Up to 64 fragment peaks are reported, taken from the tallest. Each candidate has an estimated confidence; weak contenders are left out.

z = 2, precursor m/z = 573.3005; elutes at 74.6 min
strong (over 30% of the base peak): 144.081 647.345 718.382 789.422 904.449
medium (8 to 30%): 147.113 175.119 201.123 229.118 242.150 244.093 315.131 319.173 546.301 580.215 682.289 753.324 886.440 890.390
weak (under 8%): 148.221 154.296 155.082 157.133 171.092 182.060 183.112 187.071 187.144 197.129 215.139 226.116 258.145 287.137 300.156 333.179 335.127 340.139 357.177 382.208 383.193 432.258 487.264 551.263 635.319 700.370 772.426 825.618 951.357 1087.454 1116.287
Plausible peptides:
1. GALDAATNLGSR	0.99
Modified residues: none; Calculated monoisotopic mass: 1144.5836 Da; Intensity explained: 61%; Cleavages seen: 8 of 11; From protein: UgpQ protein (ugpQ, Q6MJG0); Location: 238-249; Order not fixed by the main ion series: G1-L3, G10-S11
Identified fragments:
175.119	y1
187.071	DA internal
201.123	LD-CO internal
229.118	LD internal
242.150	b3
258.145	LGS internal
287.137	ATN internal
300.156	ALD internal
319.173	y3
357.177	b4
432.258	y4
546.301	y5
647.345	y6
700.370	y7-H2O
718.382	y7
789.422	y8
886.440	y9-H2O
904.449	y9

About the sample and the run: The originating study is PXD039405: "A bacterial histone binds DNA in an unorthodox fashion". Conditions of this sample: organism: Bdellovibrio bacteriovorus; material: cells; extract: whole cell extract; method: Q Exactive, HCD, 120 min gradient. The enzyme used for digestion was trypsin. Fragmentation was done with HCD.